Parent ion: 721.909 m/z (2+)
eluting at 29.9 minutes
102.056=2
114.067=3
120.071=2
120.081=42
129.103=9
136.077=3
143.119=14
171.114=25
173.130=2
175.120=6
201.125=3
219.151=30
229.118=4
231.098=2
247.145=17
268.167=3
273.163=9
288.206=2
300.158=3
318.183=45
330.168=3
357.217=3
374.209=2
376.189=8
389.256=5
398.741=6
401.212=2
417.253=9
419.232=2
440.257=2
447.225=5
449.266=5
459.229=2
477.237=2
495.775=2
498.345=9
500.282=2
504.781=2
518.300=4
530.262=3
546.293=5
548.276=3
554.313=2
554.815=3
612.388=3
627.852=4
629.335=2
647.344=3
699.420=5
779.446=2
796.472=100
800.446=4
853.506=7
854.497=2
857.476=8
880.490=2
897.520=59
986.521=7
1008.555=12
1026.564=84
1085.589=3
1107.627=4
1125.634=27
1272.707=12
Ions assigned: 102.056 [Imm-E], 120.081 [Imm-F], 143.119 [a_2], 171.114 [b_2], 175.120 [y_1], 201.125 [int VE-CO], 219.151 [int VF-CO], 229.118 [int VE], 231.098 [int ET], 247.145 [int VF], 288.206 [y_2], 318.183 [b_3], 330.168 [int VET], 376.189 [int FVE], 389.256 [a_4], 398.741 [y_7++], 417.253 [b_4], 440.257 [y_8-H2O++], 449.266 [y_8++], 477.237 [int FVET], 498.345 [y_4], 504.781 [y_9-H2O++], 518.300 [a_5], 546.293 [b_5], 554.313 [y_10-H2O++], 554.815 [y_10-H2O++ isotope], 612.388 [y_5], 627.852 [y_11-H2O++], 629.335 [b_6-H2O], 647.344 [b_6], 699.420 [y_6], 779.446 [y_7-NH3], 796.472 [y_7], 880.490 [y_8-NH3], 897.520 [y_8], 1008.555 [y_9-H2O], 1026.564 [y_9], 1107.627 [y_10-H2O], 1125.634 [y_10], 1272.707 [y_11]
Sequence: AVFVETPSNPLLR (0.99)
Formula: C66H107N17O19
Calculated mass: 1441.7929 Da
Measured neutral mass: 1441.803 Da
Stretches of unproven order: A1-V2, P10-L11
Probable second peptide in the scan: ATLAVEGPMAVVAGR/2 at m/z 721.40, with 357.217 [b_4], 800.446 [y_8], 857.476 [y_9], 986.521 [y_10], 1085.589 [y_11]

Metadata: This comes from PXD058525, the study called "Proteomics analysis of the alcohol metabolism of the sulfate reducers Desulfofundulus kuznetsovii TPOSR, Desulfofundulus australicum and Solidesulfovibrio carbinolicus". Sample conditions: material: cells; genotype: wild type; treatment: electron donor: ethanol; dose: 20 mM; medium: sulfate basal medium with cobalt and vitamin B12; time: mid-exponential phase. Digestion enzyme: trypsin. MS2 spectra: HCD, acquired on Orbitrap Exploris 480.